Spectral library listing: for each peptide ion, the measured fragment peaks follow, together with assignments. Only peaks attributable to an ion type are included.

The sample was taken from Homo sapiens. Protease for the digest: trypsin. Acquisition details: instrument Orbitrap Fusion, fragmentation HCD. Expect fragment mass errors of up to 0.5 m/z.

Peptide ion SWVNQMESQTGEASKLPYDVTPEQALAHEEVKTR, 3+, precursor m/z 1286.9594
175.22: 11.7 [y1]
187.15: 10.1 [b3++]
246.12: 23.0 [a2]
274.08: 73.2 [b2]
276.16: 10.3 [y2]
373.17: 20.3 [b3]
404.28: 13.7 [y3]
487.23: 10.0 [b4]
503.34: 15.2 [y4]
615.29: 20.7 [b5]
632.48: 13.8 [y5]
641.54: 12.3 [y11++]
746.41: 11.7 [b6]
754.64: 92.5 [y13++]
761.42: 15.8 [y6]
854.71: 41.2 [y15++]
875.37: 12.4 [b7]
898.49: 32.6 [y7]
899.53: 15.3 [y7 isotope]
912.16: 10.8 [y16++]
969.50: 33.0 [y8]
970.55: 13.9 [y8 isotope]
1042.29: 100.0 [y18++]
1082.66: 23.1 [y9]
1098.89: 20.2 [y19++]
1153.68: 13.4 [y10]
1163.02: 31.5 [y20++ or y31+++]
1196.23: 35.8 [y32+++]
1206.42: 17.5 [y21++]
1241.90: 20.8 [y22++]
1281.61: 87.8 [y11]
1282.44: 31.6 [y11 isotope]
1334.97: 20.5 [y24++]
1385.54: 25.9 [y25++]
1449.61: 12.9 [y26++]
1493.06: 27.8 [y27++]
1507.74: 35.1 [y13]
1508.84: 31.2 [y13 isotope]
1623.17: 13.1 [y29++]
1776.81: 10.1 [b16]
Certainty: 0.99

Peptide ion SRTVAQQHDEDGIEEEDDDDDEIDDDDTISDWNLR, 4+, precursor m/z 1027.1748
159.07: 7.1 [W immonium]
175.16: 11.2 [y1]
288.24: 11.6 [y2]
402.23: 14.2 [y3]
403.18: 5.4 [y3 isotope]
588.30: 22.7 [y4]
589.36: 6.9 [y4 isotope]
662.96: 13.0 [b12++]
703.36: 23.5 [y5]
719.62: 15.6 [b13++]
784.10: 25.3 [b14++]
790.37: 100.0 [y6]
791.38: 39.8 [y6 isotope]
848.48: 19.9 [b15++]
903.45: 26.4 [y7]
904.42: 12.5 [y7 isotope]
913.08: 14.4 [b16++]
970.55: 7.7 [b17++]
1004.54: 12.2 [y8]
1119.52: 7.3 [y9]
1120.45: 6.2 [y9 isotope]
1143.28: 10.1 [b20++]
1191.60: 5.4 [b21-H2O++]
1200.72: 22.9 [b21++]
1265.15: 42.0 [b22++]
1321.80: 10.5 [b23++]
1349.56: 6.5 [y11]
1350.57: 5.7 [y11 isotope]
1379.23: 11.1 [b24++]
1464.64: 17.3 [y12]
1465.58: 12.4 [y12 isotope]
Certainty: 0.99

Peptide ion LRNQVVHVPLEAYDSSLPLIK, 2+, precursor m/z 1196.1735
129.02: 8.5 [y1-H2O]
260.20: 20.5 [y2]
470.35: 100.0 [y4]
471.41: 18.0 [y4 isotope]
583.47: 9.1 [y5]
611.37: 10.8 [b5]
670.46: 10.0 [y6]
710.39: 18.2 [b6]
757.52: 34.2 [y7]
758.52: 15.0 [y7 isotope]
818.21: 16.5 [b14++]
847.46: 16.8 [b7]
848.53: 10.2 [b7 isotope]
872.52: 9.1 [y8]
918.52: 24.8 [a8]
946.56: 92.7 [b8]
947.54: 51.8 [b8 isotope]
961.63: 24.1 [b17++]
1010.13: 15.9 [b18++]
1066.72: 37.8 [b19++]
1187.36: 54.4 [p-H2O++]
1285.69: 14.5 [b11]
1356.63: 8.0 [b12]
1445.77: 41.2 [y13]
1446.73: 17.6 [y13 isotope]
Certainty: 0.99